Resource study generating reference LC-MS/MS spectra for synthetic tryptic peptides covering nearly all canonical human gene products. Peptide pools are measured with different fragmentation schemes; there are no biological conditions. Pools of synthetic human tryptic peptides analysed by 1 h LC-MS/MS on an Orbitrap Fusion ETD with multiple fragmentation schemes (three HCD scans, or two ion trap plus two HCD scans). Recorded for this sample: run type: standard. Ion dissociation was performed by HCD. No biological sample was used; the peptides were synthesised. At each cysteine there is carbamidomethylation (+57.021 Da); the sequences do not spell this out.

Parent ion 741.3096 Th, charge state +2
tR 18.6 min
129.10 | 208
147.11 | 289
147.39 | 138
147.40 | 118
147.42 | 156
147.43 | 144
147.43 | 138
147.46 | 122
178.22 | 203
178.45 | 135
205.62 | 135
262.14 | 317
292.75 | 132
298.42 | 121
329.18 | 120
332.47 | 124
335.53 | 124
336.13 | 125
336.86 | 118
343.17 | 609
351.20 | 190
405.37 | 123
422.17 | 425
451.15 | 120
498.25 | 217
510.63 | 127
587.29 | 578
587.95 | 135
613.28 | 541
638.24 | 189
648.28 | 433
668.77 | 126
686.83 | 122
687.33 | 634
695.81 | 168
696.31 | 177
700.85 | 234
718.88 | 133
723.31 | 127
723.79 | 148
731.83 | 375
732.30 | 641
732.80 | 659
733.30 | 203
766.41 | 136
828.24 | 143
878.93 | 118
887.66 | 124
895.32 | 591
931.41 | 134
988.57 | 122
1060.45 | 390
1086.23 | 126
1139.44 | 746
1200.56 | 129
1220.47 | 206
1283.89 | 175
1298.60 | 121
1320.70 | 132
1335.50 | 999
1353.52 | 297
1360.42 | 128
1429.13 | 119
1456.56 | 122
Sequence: GERPFPCSECDK
Conf.: 99%
Formula: C60H92N18O22S2
Precursor mass error: -1.9 ppm
Bond coverage: 8 of 11
Precursor neutral mass: 1480.605 Da
Identified fragments: 147.11: y(1) +K, 262.14: y(2) +D, 422.17: y(3) +C, 638.24: y(5) +SE, 895.32: y(7) +PC, 1139.44: y(9) +PF, 648.28: y(10)^2+ +R, 343.17: b(3) +GER, 587.29: b(5) +PF, 931.41: b(8) +PCS, 1060.45: b(9) +E, 1220.47: b(10) +C, 1335.50: b(11) +D, 129.10: y(1)-18, 732.30: p-18^2+, 732.80: p-17^2+